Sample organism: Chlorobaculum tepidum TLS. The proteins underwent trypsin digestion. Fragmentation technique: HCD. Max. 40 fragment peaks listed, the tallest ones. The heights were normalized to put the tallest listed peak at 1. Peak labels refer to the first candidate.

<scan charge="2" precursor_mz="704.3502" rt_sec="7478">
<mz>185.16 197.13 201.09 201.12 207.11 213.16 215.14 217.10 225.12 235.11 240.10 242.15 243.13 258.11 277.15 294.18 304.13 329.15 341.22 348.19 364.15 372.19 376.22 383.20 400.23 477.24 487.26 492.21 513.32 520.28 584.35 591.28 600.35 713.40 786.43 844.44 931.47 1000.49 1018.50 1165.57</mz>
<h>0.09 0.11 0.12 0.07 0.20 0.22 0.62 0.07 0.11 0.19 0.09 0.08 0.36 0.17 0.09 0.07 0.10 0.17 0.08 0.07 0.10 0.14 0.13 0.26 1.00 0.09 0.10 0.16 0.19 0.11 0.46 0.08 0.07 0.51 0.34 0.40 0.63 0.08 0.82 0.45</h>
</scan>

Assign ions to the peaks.
- y4, 400.23
- y5 +I, 513.32
- y6 +A, 584.35
- y7 +E, 713.40
- y8 +M, 844.44
- y9 +S, 931.47
- y10 +S, 1018.50
- y11 +F, 1165.57
- b2 +EL, 243.13
- b4 +FS, 477.24
- y4-NH3, 383.20
- y7-H2O(2+), 348.19
- y10-H2O, 1000.49
- b2-H2O, 225.12
- b3-H2O, 372.19
- a2, 215.14
- EA internal, 201.09
- FS-CO internal, 207.11
- FS-H2O internal, 217.10
- FS internal, 235.11

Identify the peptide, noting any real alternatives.
ELFSSMEAIPGAR (near certain, 99%)